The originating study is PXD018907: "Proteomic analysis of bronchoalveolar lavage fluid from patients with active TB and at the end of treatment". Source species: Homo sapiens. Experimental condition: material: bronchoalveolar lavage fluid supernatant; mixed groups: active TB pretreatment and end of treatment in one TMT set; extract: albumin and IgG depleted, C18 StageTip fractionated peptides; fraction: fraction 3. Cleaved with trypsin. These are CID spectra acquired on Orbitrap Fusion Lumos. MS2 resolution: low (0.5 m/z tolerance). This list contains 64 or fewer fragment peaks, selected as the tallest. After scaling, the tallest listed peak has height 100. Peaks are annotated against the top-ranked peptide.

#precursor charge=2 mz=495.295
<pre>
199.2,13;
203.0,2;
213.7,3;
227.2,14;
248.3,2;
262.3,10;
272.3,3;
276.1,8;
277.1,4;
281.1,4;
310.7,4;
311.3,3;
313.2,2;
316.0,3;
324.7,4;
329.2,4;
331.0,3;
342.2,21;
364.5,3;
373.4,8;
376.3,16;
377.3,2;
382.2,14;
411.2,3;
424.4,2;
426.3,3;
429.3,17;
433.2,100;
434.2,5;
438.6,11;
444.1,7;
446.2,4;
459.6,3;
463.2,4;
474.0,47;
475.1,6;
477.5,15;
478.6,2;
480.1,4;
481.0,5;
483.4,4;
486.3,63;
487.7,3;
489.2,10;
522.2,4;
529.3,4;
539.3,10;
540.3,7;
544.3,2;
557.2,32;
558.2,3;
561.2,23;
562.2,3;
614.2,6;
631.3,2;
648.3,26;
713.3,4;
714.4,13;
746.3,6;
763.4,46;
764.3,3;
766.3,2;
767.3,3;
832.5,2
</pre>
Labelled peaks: 376.3 = y1; 433.2 = y2; 561.2 = y3; 648.3 = y4; 324.7 = y4++; 763.4 = y5; 382.2 = y5++; 438.6 = y6++; 227.2 = b2; 342.2 = b3; 429.3 = b4; 557.2 = b5; 614.2 = b6; 544.3 = y3-NH3; 631.3 = y4-NH3; 746.3 = y5-NH3; 373.4 = y5-H2O++; 411.2 = b4-H2O; 539.3 = b5-H2O; 199.2 = a2; 529.3 = a5; 486.3 = precursor-H2O++; 377.3 = y1 iso1; 434.2 = y2 iso1; 558.2 = b5 iso1; 562.2 = y3 iso1; 764.3 = y5 iso1
Best match: LLDSQGK[TMT6plex]
Estimated confidence: almost certain
Calculated mass: 988.5756 Da | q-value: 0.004